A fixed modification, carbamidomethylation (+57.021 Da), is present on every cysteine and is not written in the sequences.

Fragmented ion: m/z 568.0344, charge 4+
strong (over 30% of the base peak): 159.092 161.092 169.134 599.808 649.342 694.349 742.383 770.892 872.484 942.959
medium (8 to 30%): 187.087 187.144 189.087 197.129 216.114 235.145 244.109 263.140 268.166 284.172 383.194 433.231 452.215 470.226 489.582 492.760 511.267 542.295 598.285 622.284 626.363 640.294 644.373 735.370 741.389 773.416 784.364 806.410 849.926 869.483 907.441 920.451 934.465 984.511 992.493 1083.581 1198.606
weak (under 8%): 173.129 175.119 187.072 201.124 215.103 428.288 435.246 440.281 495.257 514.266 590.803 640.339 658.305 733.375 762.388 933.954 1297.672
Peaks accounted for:
Imm-W 159.09
a2 161.09
internal-PV-CO 169.13
internal-AD 187.07
b2 189.09
internal-PV 197.13
internal-VD 215.10
internal-GW-CO 216.11
internal-GW 244.11
internal-PVA 268.17
y2 284.17
internal-PVAD 383.19
y11³⁺ 433.23
y7²⁺ 435.25
internal-PVADS 470.23
y8²⁺ 492.76
y12³⁺ 495.26
y13³⁺ 514.27
y9²⁺ 542.30
y10-H2O²⁺ 590.80
y10²⁺ 599.81
y5 626.36
b7-H2O 640.29
y11-H2O²⁺ 640.34
y11²⁺ 649.34
b7 658.31
y19³⁺ 694.35
y12-H2O²⁺ 733.38
y6 741.39
y12²⁺ 742.38
y13²⁺ 770.89
y14²⁺ 806.41
y15²⁺ 849.93
y7 869.48
y16²⁺ 907.44
b18-H2O²⁺ 920.45
y17-H2O²⁺ 933.95
y17²⁺ 942.96
y8 984.51
y18²⁺ 992.49
y9 1083.58
y10 1198.61
y11 1297.67
Proposed sequence: TSPVADSAGWVDVDKDTLQHK, 0.99
Formula: C98H153N27O35
Calculated monoisotopic mass: 2268.1022 Da
Precursor mass error: +2.8 ppm
Intensity explained: 77%

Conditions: The biological source of the sample is Cricetulus griseus. Conditions of this sample: strain: CHO-K1GS (non-antibody producing); material: cell pellet; medium: CD FortiCHO with 4 mM L-glutamine; treatment: cycloheximide before harvest; dose: 100 µg/ml for 5 min; time: 96 h (exponential phase). Digestion: trypsin. Measured on Orbitrap Eclipse (HCD).